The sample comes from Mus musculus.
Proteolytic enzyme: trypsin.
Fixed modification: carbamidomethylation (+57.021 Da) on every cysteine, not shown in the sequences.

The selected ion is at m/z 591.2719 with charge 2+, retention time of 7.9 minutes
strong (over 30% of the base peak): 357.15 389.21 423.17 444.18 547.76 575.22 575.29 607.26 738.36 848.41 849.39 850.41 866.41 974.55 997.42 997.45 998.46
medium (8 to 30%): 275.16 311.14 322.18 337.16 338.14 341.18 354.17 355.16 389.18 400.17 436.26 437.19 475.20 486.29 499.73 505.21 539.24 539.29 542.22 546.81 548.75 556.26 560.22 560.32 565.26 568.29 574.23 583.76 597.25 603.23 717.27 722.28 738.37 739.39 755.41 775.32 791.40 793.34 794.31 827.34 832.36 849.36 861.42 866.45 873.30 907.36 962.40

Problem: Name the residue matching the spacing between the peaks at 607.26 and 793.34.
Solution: With a residue mass of 186.08, tryptophan (W) matches the gap of 186.08.

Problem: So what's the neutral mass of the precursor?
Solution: From (m/z − 1.00728) × 2 we get 1180.529 Da.

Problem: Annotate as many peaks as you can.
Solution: y3 (389.21), int. MQY (423.17), y8-NH3++ (539.24), y8++ (547.76), y4 (575.29), b5 (607.26), y5 (738.36), b6-H2O (775.32), b6 (793.34), y6-NH3 (849.39), y6 (866.41), y7 (997.45), y7 13C (998.46)

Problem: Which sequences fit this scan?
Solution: SPMQYWNQK [99%]

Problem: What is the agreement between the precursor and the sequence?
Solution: Using the theoretical m/z of 591.2740, one obtains an error of -3.6 ppm.